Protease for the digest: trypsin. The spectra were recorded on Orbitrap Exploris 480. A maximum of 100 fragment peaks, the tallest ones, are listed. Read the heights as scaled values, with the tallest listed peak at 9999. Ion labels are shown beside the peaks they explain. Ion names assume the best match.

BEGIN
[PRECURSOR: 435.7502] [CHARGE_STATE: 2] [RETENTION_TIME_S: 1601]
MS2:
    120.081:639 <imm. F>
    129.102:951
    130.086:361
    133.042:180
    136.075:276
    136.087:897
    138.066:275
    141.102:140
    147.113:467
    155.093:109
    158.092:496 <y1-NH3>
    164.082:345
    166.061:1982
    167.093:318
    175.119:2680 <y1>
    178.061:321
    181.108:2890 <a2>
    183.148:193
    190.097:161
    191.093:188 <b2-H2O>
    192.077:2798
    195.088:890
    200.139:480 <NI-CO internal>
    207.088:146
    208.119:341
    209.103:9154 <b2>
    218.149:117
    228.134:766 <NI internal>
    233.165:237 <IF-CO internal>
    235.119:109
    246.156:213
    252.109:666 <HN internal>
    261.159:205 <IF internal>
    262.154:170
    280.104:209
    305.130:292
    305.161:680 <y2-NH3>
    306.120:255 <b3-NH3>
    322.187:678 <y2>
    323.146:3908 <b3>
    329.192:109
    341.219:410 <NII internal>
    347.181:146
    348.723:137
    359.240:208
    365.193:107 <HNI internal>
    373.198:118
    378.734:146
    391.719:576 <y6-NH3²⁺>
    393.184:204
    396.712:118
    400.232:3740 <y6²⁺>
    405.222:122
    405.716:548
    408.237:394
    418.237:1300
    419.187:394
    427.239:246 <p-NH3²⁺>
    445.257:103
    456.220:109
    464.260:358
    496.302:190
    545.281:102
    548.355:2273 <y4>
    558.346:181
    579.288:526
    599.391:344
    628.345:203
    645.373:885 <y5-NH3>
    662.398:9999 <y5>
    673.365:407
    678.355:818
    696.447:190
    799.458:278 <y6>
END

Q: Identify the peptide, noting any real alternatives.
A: AHNIIFR
Estimated confidence: 0.98

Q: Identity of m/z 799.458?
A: The signal at m/z 799.458 corresponds to y6, namely the last 6 residues (HNIIFR), charge 1+.

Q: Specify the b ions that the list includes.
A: b2 and b3.

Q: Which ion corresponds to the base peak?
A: That peak, m/z 662.398, is y5: the last 5 residues (NIIFR), charge 1+.

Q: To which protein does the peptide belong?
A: Sushi domain-containing protein (A0A8P4GCI1), residues 139 to 145.